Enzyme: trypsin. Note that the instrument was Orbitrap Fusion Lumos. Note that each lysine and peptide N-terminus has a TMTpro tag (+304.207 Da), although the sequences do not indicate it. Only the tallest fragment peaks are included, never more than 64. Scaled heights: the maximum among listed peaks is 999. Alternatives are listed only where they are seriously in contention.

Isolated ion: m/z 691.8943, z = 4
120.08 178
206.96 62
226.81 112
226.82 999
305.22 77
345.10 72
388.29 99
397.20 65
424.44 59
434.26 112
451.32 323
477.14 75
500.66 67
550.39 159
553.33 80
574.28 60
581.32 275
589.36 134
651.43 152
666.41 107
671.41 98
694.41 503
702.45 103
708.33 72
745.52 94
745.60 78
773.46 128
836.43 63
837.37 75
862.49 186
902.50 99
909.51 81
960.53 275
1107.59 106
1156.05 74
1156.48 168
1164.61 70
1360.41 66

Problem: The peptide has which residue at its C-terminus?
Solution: Lysine (K)

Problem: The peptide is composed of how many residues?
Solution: The peptide is 16 residues long.

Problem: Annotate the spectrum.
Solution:
- y1, 451.32
- y2, 550.39
- y3, 651.43
- y5, 909.51
- y6++, 671.41
- y8++, 773.46
- y10++, 902.50
- b1, 434.26
- b2, 581.32
- b3, 694.41
- b5, 862.49
- a2, 553.33
- a3, 666.41
- imm F, 120.08
- intact tag, 305.22

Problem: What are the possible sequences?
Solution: EFIPAVEEGFKEQ(+0.98)TVK (high, 98%)

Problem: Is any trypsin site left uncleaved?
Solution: After K11; 1 in total.

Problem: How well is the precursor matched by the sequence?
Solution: The calculated m/z comes out at 691.8952, for an error of -1.3 ppm.

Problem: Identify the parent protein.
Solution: Elongation factor G 2 (fusA2, Q6MP77), residues 539 to 554.

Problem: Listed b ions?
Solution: b1, b2, b3 and b5.